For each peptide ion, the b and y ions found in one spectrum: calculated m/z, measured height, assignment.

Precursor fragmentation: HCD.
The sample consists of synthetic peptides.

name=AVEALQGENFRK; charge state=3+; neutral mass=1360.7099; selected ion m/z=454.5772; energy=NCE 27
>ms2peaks
596.309,100 [y10++]
750.389,40 [y6]
531.788,31 [y9++]
171.113,27 [b2]
496.270,23 [y8++]
878.448,23 [y7]
439.728,14 [y7++]
564.325,7 [y4]
645.844,7 [y11++]
375.698,6 [y6++]
300.155,5 [b3]
991.532,5 [y8]
693.368,4 [y5]
450.282,3 [y3]
147.113,2 [y1]
371.193,2 [b4]

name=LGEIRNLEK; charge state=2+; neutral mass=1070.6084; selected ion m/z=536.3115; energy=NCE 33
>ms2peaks
147.113,100 [y1]
925.510,100 [b8]
958.532,85 [y8]
479.769,69 [y8++]
796.468,49 [b7]
683.383,46 [b6]
772.468,38 [y6]
451.259,33 [y7++]
171.113,28 [b2]
300.155,26 [b3]
659.383,26 [y5]
276.155,23 [y2]
386.737,21 [y6++]
901.510,21 [y7]
569.341,13 [b5]
342.195,10 [b6++]
503.282,8 [y4]
389.239,5 [y3]
398.737,5 [b7++]
413.239,3 [b4]
463.259,3 [b8++]

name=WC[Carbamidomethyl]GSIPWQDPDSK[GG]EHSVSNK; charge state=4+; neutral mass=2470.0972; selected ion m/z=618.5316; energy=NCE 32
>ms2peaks
671.323,100 [y11++]
728.837,32 [y12++]
604.255,18 [b5]
623.290,18 [y15+++]
565.283,16 [y9++]
534.288,12 [y5]
147.113,11 [y1]
447.885,11 [y11+++]
348.188,10 [y3]
622.797,9 [y10++]
701.308,8 [b6]
934.432,8 [y15++]
347.117,7 [b2]
261.156,6 [y2]
792.866,6 [y13++]
885.906,6 [y14++]
491.171,5 [b4]
1129.560,5 [y9]
447.256,4 [y4]
800.390,4 [y7]

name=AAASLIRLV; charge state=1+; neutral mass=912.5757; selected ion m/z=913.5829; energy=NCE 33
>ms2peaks
683.420,100 [b7]
414.235,65 [b5]
301.151,42 [b4]
796.504,29 [b8]
527.319,24 [b6]
387.271,21 [y3]
214.119,14 [b3]
500.355,10 [y4]
613.440,10 [y5]
143.081,7 [b2]
700.472,7 [y6]
231.170,6 [y2]
771.509,6 [y7]

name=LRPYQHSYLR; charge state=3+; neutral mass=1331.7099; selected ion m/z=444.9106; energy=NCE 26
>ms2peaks
538.298,100 [y4]
658.367,64 [b5]
675.357,38 [y5]
451.266,31 [y3]
338.182,30 [y5++]
398.217,28 [b6++]
441.733,24 [b7++]
530.309,22 [b4]
532.270,21 [y8++]
329.687,13 [b5++]
175.119,10 [y1]
270.192,10 [b2]
288.203,5 [y2]
523.264,5 [b8++]
579.806,3 [b9++]
803.416,3 [y6]
483.743,2 [y7++]
610.320,2 [y9++]
402.212,1 [y6++]

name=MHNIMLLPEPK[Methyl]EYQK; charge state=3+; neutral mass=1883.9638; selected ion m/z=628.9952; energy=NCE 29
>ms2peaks
1032.536,100 [y8]
269.107,66 [b2]
516.772,52 [y8++]
740.358,39 [b6]
808.939,35 [y13++]
403.724,33 [y6++]
806.441,31 [y6]
853.442,22 [b7]
695.376,21 [y11++]
627.274,20 [b5]
383.150,16 [b3]
496.234,16 [b4]
1145.620,14 [y9]
573.314,12 [y9++]
751.918,10 [y12++]
147.113,9 [y1]
877.469,8 [y14++]
1258.704,8 [y10]
629.856,6 [y10++]
468.245,3 [y7++]
1079.538,3 [b9]
1389.745,3 [y11]
314.141,2 [b5++]
427.225,2 [b7++]